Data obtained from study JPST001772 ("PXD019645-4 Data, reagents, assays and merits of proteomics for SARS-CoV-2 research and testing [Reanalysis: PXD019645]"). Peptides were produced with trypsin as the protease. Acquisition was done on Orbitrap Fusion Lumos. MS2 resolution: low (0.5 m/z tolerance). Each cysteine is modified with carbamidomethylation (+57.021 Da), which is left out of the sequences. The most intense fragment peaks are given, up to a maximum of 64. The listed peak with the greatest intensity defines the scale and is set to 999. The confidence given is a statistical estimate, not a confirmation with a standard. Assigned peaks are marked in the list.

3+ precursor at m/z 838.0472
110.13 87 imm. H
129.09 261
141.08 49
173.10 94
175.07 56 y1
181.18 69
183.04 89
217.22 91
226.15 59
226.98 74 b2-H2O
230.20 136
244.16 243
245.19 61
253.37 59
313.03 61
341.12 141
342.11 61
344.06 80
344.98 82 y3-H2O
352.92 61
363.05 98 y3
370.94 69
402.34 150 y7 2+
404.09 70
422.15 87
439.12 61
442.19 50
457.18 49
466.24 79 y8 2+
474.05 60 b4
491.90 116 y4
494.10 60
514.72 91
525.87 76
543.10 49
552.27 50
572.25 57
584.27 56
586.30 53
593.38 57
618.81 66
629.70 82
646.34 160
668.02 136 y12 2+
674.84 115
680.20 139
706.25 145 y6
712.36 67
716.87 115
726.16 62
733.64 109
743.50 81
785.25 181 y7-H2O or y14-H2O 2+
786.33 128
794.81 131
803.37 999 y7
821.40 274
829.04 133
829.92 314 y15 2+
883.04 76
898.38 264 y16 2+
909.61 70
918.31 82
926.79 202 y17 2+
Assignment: EDNDGEGHARPQSGMKPLTEGMR
Posterior probability: 0.99
Not ruled out: none
PTMs: none | Elemental formula: C100H162N34O38S2 | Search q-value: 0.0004 | Neutral mass: 2511.120 Da | Order not shown by the fragments: E1-D4, G5-E6, A9-P11, Q12-M15, L18-T19, G21-M22